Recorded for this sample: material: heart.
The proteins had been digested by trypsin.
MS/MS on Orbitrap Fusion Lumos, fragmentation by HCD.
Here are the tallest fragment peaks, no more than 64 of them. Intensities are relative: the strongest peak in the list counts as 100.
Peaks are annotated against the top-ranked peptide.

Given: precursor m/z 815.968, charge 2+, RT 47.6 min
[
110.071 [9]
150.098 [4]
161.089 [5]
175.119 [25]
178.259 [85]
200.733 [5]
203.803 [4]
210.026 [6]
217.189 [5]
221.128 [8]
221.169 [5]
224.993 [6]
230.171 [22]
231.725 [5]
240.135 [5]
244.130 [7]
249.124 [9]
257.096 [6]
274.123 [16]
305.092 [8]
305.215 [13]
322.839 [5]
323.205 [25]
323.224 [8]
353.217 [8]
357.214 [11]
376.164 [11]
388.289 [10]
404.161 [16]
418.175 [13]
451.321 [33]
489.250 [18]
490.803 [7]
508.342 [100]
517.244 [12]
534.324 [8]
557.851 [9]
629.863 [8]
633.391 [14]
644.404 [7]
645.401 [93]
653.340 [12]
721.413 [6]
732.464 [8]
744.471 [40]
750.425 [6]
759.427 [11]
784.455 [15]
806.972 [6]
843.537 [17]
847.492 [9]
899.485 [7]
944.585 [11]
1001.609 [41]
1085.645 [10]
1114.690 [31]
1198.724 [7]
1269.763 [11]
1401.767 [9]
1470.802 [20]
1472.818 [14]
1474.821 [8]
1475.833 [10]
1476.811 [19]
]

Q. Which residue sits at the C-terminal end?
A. Lysine [K].

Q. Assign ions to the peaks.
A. 451.321 = y1 | 508.342 = y2 | 645.401 = y3 | 744.471 = y4 | 843.537 = y5 | 944.585 = y6 | 1001.609 = y7 | 1114.690 = y8 | 557.851 = y8++ | 759.427 = y12++ | 274.123 = b2 | 418.175 = b4 | 517.244 = b5 | 750.425 = y12-H2O++ | 489.250 = a5 | 244.130 = internal-SGV | 305.092 = internal-C(cam)SG | 357.214 = internal-SGVL | 404.161 = internal-C(cam)SGV | 110.071 = Imm-H | 305.215 = cleaved tag

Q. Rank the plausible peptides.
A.
#1 LC(cam)SGVLGTVVHGK(tmtpro) (secure, 99%)

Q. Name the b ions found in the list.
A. b2, b4 and b5.